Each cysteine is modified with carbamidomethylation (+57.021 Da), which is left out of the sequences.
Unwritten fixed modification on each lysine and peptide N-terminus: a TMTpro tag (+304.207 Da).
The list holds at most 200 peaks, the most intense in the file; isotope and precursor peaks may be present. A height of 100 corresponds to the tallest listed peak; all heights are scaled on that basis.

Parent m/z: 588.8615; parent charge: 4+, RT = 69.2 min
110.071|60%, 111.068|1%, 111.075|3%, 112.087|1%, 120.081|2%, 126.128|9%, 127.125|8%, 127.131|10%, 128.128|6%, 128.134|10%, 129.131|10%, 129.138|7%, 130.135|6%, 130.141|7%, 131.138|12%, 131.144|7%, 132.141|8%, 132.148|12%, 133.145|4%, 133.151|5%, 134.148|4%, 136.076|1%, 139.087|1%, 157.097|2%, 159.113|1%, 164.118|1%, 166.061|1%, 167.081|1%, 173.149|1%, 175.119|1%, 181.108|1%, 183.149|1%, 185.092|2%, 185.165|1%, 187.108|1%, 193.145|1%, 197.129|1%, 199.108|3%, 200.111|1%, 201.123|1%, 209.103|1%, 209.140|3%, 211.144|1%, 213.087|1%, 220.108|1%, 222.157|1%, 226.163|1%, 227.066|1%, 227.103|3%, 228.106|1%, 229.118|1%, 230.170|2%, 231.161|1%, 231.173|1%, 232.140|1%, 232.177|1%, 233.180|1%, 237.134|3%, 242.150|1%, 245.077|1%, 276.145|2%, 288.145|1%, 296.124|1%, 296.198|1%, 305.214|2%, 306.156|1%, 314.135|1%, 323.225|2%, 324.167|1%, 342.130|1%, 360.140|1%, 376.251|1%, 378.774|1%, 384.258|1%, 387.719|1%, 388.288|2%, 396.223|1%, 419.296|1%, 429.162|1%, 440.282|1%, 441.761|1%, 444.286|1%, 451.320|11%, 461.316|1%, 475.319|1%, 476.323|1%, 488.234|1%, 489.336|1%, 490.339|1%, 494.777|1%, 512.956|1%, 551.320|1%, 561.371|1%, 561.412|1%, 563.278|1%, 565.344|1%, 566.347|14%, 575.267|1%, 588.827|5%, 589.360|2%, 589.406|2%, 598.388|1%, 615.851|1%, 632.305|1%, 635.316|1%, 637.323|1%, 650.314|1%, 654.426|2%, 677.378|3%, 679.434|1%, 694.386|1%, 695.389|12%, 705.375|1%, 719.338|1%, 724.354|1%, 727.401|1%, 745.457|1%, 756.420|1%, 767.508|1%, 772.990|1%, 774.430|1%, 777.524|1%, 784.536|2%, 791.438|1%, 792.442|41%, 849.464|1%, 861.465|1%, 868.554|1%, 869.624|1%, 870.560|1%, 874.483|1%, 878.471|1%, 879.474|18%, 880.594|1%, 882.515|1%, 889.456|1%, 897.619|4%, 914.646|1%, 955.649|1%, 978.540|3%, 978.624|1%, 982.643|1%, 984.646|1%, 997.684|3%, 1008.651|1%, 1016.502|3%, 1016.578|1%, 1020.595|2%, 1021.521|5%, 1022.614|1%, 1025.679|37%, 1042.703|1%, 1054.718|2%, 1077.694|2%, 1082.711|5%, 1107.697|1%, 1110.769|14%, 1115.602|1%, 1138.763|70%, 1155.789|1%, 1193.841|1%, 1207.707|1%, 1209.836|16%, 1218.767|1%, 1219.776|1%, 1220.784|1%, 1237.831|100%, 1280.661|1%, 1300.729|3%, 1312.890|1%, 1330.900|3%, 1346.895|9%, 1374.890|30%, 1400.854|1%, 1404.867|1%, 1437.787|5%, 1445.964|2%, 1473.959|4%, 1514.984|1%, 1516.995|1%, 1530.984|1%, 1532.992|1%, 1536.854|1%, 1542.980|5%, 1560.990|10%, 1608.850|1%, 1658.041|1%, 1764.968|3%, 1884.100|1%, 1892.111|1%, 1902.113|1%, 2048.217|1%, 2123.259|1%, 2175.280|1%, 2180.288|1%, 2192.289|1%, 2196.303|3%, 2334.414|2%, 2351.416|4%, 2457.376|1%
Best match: RPLILQLVHVSPEDK
Match confidence: 0.99
Calculated mass: 2351.4186 Da | Intensity explained: 85% | Bond coverage: 12 of 14 | From protein: Dynamin-1-like protein (Dnm1l, O35303) | Position in protein: 61-75 | Observed mass: 2351.417 Da | Residues the ladder does not order: P2-I4
Fragment annotation: imm(H) = 110.07; imm(H) iso1 = 111.08; imm(R-NH3) = 112.09; tag reporter = 126.13; tag reporter = 127.13; tag reporter = 127.13; tag reporter = 128.13; tag reporter = 128.13; tag reporter = 129.13; tag reporter = 129.14; tag reporter = 130.14; tag reporter = 130.14; tag reporter = 131.14; tag reporter = 131.14; tag reporter = 132.14; tag reporter = 132.15; tag reporter = 133.15; tag reporter = 133.15; tag reporter = 134.15; int(SP-CO) = 157.10; int(VS-CO) = 159.11; int(SP-H2O) = 167.08; int(PL-CO) = 183.15; int(SP) = 185.09; int(VS) = 187.11; int(PE-CO) = 199.11; int(PE-CO) iso1 = 200.11; int(VH-CO) = 209.14; int(PL) = 211.14; y1^2+ = 226.16; int(ED-H2O) = 227.07; int(PE) = 227.10; int(PE) iso1 = 228.11; b1^2+ = 231.16; int(VH) = 237.13; int(LQ) = 242.15; int(ED) = 245.08; int(SPE-H2O) = 296.12; tag ion = 305.21; int(HVS-H2O) = 306.16; int(SPE) = 314.14; int(HVS) = 324.17; int(PED) = 342.13; b4-NH3^2+ = 384.26; y4-H2O^2+ = 387.72; int(SPED) = 429.16; y1 = 451.32; b1 = 461.32; b7-NH3^2+ = 561.37; y2 = 566.35; b3-NH3 = 654.43; y3-H2O = 677.38; b9-NH3^2+ = 679.43; y3 = 695.39; b4-NH3 = 767.51; y4-H2O = 774.43; b4 = 784.54; y4 = 792.44; y5-H2O = 861.47; a5 = 869.62; y5 = 879.47; b5-NH3 = 880.59; b5 = 897.62; y6 = 978.54; a6 = 997.68; b6-NH3 = 1008.65; b6 = 1025.68; a7 = 1110.77; y7 = 1115.60; b7 = 1138.76; a8 = 1209.84; b8 = 1237.83; a9 = 1346.90; b9 = 1374.89; a10 = 1445.96; b10 = 1473.96; a11 = 1532.99; b11-H2O = 1542.98; b11 = 1560.99; b12 = 1658.04; b14-H2O = 1884.10; y14 = 1892.11; b14 = 1902.11

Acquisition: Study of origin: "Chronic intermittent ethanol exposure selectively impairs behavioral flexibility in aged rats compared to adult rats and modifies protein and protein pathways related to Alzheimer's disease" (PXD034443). Species sampled: Rattus norvegicus. Sample conditions: material: hippocampus; time: young adult (8 weeks old at start); tmt mix: ethanol gavage and water gavage rats; fraction: 20. Proteins were digested with trypsin. Instrument used: Q Exactive HF.